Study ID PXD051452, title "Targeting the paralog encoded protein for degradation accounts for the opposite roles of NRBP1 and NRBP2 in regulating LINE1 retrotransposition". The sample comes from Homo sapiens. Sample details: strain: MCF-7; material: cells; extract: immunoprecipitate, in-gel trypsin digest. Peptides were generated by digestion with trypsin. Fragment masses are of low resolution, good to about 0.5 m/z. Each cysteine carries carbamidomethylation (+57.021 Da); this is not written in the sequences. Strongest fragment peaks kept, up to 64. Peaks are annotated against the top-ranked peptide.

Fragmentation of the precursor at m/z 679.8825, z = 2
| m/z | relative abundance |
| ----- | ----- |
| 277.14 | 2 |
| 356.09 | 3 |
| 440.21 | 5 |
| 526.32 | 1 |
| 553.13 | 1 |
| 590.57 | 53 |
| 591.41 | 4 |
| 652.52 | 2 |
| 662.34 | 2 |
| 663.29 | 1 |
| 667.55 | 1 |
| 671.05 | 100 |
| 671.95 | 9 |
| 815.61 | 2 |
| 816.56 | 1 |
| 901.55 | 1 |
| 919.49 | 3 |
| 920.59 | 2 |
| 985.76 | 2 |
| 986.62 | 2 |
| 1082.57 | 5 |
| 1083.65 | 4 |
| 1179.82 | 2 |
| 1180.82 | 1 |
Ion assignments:
440.21 y4
815.61 y7 +YVL
985.76 y9 +AV
1082.57 y10 +P
1179.82 y11 +P
590.57 y11++
277.14 b2 +(+42.01)-HP
919.49 b8
356.09 b3-H2O
526.32 b5-H2O
901.55 b8-H2O
671.05 prec-H2O++
816.56 y7 isotope
920.59 b8 isotope
1083.65 y10 isotope
1180.82 y11 isotope
Candidate sequences:
1) (+42.01)-HPPAVYVLPPAR (0.90)
Modified residues: acetylation on the N-terminus
Calculated mass: 1357.7507 Da
Precursor mass error: -0.2 ppm
Backbone bonds with an ion: 5 of 11
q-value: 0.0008
Precursor neutral mass: 1357.750 Da
Residues the ladder does not order: A4-V5, Y6-L8, P9-R12